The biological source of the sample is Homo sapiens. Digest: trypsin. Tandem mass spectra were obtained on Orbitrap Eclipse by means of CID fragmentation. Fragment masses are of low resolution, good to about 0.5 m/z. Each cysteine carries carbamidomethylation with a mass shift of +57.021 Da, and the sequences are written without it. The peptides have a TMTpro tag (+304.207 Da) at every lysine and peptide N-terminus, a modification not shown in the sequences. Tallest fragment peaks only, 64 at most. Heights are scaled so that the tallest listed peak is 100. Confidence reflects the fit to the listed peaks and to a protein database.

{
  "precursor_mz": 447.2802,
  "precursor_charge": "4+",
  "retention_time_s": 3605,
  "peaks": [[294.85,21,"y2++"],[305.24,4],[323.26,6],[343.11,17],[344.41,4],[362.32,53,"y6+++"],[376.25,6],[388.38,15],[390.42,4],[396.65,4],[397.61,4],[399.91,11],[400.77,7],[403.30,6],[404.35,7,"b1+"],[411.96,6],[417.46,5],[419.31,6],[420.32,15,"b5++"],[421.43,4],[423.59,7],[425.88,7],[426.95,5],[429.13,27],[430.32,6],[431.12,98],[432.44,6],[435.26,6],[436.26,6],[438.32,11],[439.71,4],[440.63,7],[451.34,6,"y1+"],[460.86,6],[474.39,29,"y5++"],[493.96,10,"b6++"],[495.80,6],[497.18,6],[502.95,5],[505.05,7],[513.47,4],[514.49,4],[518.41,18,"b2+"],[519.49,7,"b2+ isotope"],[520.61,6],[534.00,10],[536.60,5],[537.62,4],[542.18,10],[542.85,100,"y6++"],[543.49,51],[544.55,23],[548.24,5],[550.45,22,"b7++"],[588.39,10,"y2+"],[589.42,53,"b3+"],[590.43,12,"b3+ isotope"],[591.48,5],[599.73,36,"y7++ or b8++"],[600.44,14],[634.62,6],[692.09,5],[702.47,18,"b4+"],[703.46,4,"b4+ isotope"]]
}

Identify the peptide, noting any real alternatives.
VNAIHFLVHK, 99%

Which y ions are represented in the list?
y1, y2, y5 and y6.

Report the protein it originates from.
Rho GTPase-activating protein 10 (ARHGAP10, A1A4S6), residues 492 to 501.

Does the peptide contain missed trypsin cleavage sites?
Missed cleavages: none.

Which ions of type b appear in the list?
b1, b2, b3, b4, b5, b6 and b7.